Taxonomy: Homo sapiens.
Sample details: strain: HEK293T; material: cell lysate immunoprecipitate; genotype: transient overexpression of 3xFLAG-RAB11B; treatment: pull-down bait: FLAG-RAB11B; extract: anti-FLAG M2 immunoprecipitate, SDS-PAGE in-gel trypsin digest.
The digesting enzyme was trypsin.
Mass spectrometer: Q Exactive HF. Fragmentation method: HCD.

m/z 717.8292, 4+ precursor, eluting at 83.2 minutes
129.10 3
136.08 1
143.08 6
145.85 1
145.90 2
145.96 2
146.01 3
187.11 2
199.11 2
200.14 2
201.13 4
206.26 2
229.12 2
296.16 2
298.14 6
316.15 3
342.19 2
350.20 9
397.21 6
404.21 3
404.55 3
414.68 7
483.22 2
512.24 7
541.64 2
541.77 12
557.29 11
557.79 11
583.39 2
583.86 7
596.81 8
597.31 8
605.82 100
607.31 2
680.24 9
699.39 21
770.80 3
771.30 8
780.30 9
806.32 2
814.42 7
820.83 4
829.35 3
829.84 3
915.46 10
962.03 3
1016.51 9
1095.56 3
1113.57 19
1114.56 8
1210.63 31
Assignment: no peptide assigned
Neutral mass: 2867.288 Da